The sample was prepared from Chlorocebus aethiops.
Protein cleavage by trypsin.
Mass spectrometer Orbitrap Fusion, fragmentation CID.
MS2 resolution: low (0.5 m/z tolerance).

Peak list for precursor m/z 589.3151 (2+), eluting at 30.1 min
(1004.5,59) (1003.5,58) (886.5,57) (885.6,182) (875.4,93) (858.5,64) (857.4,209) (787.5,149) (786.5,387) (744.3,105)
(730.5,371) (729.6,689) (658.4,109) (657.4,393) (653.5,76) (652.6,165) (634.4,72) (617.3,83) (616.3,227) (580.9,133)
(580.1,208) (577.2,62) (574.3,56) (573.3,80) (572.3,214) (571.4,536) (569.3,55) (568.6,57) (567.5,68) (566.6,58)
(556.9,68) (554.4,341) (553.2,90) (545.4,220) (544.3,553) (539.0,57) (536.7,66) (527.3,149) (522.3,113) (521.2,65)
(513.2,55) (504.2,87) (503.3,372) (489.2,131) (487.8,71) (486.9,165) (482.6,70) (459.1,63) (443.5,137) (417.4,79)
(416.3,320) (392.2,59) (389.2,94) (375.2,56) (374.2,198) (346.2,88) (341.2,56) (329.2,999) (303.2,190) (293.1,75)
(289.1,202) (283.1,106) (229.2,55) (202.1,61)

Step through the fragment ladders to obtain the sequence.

The precursor is at m/z 589.3151, its charge is 2+, and its neutral mass is 1176.616 Da.

From the C-terminus, the y series, with water plus one proton (19.018) as its origin:
y2 303.2: +284.2 = a gap (could be F + H, or H + M(+15.99), or K/Q + R, in either order)
y3 416.3: +113.1 = L/I
y4 544.3: +128.0 = K/Q
y5 657.4: +113.1 = L/I
y6 786.5: +129.1 = E
y7 885.6: +99.1 = V
Subtracting the last y ion from MH+: 292.0 = a gap (could be E + Y, in either order)

b series, N-terminal residue first, counted from a proton (1.007):
b2 293.1: +292.1 = a gap (could be E + Y, in either order)
b3 392.2: +99.1 = V
b4 521.2: +129.0 = E
b5 634.4: +113.2 = L/I
b7 875.4: +241.0 = a gap (could be K/Q + L/I, in either order)
b8 1003.5: +128.1 = K/Q
What remains between the final b ion and the whole peptide (MH+, less water)? 156.1 = R

The steps fix {292.1}VEL(K/Q)L(K/Q)R, where a mass stands for residues that they leave open. L = Leu or Ile.

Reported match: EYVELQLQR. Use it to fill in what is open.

292.1: EY, 292.106 by calculation
The whole peptide comes to 1176.614 Da, against 1176.616 measured.

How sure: 99%
Peak assignments: 293.1 [b2], 303.2 [y2], 329.2 [y5 2+], 374.2 [b3-H2O], 392.2 [b3], 416.3 [y3], 417.4 [y3 isotope], 443.5 [y7 2+], 503.3 [b4-H2O], 504.2 [b4-H2O isotope], 521.2 [b4], 527.3 [y4-NH3], 544.3 [y4], 545.4 [y4 isotope], 580.1 [prec-H2O 2+], 616.3 [b5-H2O], 617.3 [b5-H2O isotope], 634.4 [b5], 657.4 [y5], 658.4 [y5 isotope], 744.3 [b6-H2O], 786.5 [y6], 787.5 [y6 isotope], 857.4 [b7-H2O], 875.4 [b7], 885.6 [y7], 886.5 [y7 isotope], 1003.5 [b8]